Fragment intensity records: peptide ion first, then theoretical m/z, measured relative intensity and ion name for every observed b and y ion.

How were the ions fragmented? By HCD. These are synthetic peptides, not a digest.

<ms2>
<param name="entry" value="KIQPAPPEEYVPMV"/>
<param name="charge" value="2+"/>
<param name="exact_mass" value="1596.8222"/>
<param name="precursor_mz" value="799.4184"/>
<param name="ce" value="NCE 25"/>
<mz>118.0863 242.1863 249.1267 346.1795 370.2449 445.2479 538.3348 577.2980 626.8323 675.3586 740.8788 990.5255 1060.5020 1153.5887 1252.6572</mz>
<intensity>64 20 38 999 39 96 75 75 95 66 122 53 52 55 543</intensity>
<ion>"y1" "b2" "y2" "y3" "b3" "y4" "b5" "b10²⁺" "b11²⁺" "b12²⁺" "b13²⁺" "b9" "y9" "b10" "b11"</ion>
</ms2>

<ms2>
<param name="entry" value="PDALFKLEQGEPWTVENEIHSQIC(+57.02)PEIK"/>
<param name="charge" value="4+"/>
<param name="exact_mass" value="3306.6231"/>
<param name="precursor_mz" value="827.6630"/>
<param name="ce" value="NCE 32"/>
<mz>147.1128 213.0870 260.1969 284.1241 397.2082 457.7527 486.2922 521.7820 544.2766 550.2928 556.2819 612.8239 614.8140 646.3229 663.3405 672.3715 677.3452 694.0104 734.3666 759.4069 785.4556 798.8879 806.9039 848.4222 850.4151 887.4655 898.9460 914.4982 974.4976 991.9857 1032.5217 1040.5121 1042.5568 1099.5782 1111.5564 1224.6405 1228.6208 1467.7261 1596.7687</mz>
<intensity>420 914 695 996 511 34 999 53 461 148 410 105 163 502 251 192 48 540 227 190 182 372 84 388 73 191 955 230 677 312 169 698 195 132 616 155 588 111 95</intensity>
<ion>"y1" "b2" "y2" "b3" "b4" "b8²⁺" "y4" "b9²⁺" "b5" "b10²⁺" "y9²⁺" "y10²⁺" "b11²⁺" "y5" "b12²⁺" "b6" "y11²⁺" "y17³⁺" "y12²⁺" "y6" "b7" "y13²⁺" "b14²⁺" "y14²⁺" "b22³⁺" "y7" "y15²⁺" "b8" "y8" "y16²⁺" "y26³⁺" "y17²⁺" "b9" "b10" "y9" "y10" "b11" "y12" "y13"</ion>
</ms2>

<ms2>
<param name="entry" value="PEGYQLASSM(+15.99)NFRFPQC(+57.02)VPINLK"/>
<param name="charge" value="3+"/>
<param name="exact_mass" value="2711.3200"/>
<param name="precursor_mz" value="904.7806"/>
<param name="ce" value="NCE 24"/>
<mz>147.1128 227.1026 260.1969 284.1241 374.2398 447.1874 575.2460 584.3766 686.3819 688.3301 749.3432 759.3672 890.4553 933.9713 977.4873 1013.0059 1015.4484 1064.9825 1068.5870 1069.5479 1133.5771 1243.6196</mz>
<intensity>164 632 168 241 173 317 367 483 147 423 140 128 348 299 657 999 123 370 142 685 406 790</intensity>
<ion>"y1" "b2" "y2" "b3" "y3" "b4" "b5" "y5" "y11²⁺" "b6" "b13²⁺" "b7" "y14²⁺" "y15²⁺" "y16²⁺" "y17²⁺" "b17²⁺" "b18²⁺" "y9" "y18²⁺" "y19²⁺" "y21²⁺"</ion>
</ms2>

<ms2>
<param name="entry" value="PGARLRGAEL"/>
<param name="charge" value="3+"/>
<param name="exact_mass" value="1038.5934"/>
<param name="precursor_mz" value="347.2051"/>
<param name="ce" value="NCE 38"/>
<mz>132.1019 155.0815 226.1186 326.2061 354.7168 382.2197 390.2354 454.7567 471.7776 495.3038 545.3042 658.3882 779.4635</mz>
<intensity>999 261 96 143 279 154 98 104 467 113 370 273 107</intensity>
<ion>"y1" "b2" "b3" "b6²⁺" "b7²⁺" "b4" "b8²⁺" "b9²⁺" "y9²⁺" "b5" "y5" "y6" "b8"</ion>
</ms2>

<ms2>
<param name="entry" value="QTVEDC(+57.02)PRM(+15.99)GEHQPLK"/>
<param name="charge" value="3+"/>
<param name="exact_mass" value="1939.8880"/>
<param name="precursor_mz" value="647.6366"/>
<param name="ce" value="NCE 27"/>
<mz>147.1128 230.1135 357.2496 485.3082 604.8138 622.3671 684.8292 742.3427 806.8640 856.3982 906.9220</mz>
<intensity>236 230 586 58 278 55 680 779 999 898 259</intensity>
<ion>"y1" "b2" "y3" "y4" "y10²⁺" "y5" "y11²⁺" "y12²⁺" "y13²⁺" "y14²⁺" "y15²⁺"</ion>
</ms2>